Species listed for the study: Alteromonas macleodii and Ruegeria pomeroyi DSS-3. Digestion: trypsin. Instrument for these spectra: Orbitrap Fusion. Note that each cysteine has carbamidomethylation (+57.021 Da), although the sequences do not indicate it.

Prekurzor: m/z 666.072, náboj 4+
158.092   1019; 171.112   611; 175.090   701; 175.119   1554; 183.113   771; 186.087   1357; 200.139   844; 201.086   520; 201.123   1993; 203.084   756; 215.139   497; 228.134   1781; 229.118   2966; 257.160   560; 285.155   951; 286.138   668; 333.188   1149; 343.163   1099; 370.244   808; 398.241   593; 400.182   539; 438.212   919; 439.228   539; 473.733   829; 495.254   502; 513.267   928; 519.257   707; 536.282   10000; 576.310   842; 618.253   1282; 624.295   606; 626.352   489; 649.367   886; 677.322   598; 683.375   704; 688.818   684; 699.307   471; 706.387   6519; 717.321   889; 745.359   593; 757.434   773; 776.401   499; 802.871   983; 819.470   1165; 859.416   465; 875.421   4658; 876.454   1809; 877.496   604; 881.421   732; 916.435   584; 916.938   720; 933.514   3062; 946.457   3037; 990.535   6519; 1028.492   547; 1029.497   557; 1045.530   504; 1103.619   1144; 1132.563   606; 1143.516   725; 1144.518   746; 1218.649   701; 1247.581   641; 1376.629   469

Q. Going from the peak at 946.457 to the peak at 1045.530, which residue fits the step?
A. Difference 99.073, in line with valine (V) (residue mass 99.068).

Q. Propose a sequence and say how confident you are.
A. MAASAADVINLDLEDSVAPSDKDSAR (99%)

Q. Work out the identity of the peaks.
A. 875.421 = y8, 946.457 = y9, 175.119 = y1, 618.253 = b7, 333.188 = y3, 343.163 = internal NLD, 158.092 = y1-NH3, 802.871 = y15++, 438.212 = y8++, 717.321 = b8, 576.310 = y5, 473.733 = y9++, 203.084 = b2, 916.938 = y17++ iso1, 175.090 = a2, 688.818 = y13++, 286.138 = internal ADV, 1247.581 = y12, 624.295 = y12++, 1132.563 = y11, 745.359 = y14++, 916.435 = y17++, 1029.497 = y10-NH3 iso1, 1028.492 = y10-NH3, 1045.530 = y10, 699.307 = b8-H2O, 1376.629 = y13, 859.416 = y16++

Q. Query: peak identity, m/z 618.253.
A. m/z: 618.253 | Ion: b7 | Description: the first 7 residues (MAASAAD), charge 1+

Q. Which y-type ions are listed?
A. y1, y3, y5, y8, y9, y10, y11, y12, y13, y14, y15, y16 and y17.

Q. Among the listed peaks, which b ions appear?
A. b2, b7 and b8.